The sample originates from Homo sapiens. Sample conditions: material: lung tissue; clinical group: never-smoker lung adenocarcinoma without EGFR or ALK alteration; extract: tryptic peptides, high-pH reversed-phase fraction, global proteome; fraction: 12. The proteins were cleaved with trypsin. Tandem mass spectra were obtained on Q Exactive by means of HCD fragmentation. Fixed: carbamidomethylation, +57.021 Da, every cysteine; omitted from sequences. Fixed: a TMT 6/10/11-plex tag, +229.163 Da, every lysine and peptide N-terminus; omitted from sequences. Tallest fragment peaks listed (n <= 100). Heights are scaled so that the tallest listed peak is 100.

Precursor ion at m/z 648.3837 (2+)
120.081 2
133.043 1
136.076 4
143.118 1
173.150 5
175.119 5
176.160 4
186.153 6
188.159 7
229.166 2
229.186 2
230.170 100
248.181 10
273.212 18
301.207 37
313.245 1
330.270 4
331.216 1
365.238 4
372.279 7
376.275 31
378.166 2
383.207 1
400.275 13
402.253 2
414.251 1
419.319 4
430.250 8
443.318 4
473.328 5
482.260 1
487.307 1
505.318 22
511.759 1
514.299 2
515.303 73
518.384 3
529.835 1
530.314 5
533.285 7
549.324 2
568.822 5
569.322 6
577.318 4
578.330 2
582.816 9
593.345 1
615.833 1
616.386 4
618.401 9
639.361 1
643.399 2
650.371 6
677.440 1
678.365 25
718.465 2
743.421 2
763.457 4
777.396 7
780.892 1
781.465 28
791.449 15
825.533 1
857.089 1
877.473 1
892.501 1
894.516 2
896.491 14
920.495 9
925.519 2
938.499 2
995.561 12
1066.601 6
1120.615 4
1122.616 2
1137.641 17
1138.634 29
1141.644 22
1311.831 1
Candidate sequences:
  AVDYIEK (secure)
Modified residues: only the fixed ones
Molecular formula: C54[13C]8H100N10[15N]2O17
Precursor error: -0.8 ppm
Share of listed intensity explained: 64%
Bonds covered: 6 of 6
Protein match: Superkiller complex protein 3 (SKIC3, Q6PGP7)
Residues: 692-698
Species: Homo sapiens
Precursor neutral mass: 1294.753 Da
Fragment matches:
- imm. Y, 136.08
- tag ion, 230.17
- a1, 273.21
- b1, 301.21
- a2, 372.28
- y1, 376.28
- int VDY, 378.17
- b2, 400.28
- a3, 487.31
- y2, 505.32
- b3, 515.30
- y3, 618.40
- a4, 650.37
- b4, 678.37
- y4-H2O, 763.46
- y4, 781.47
- b5, 791.45
- a6, 892.50
- y5, 896.49
- b6, 920.50
- y6, 995.56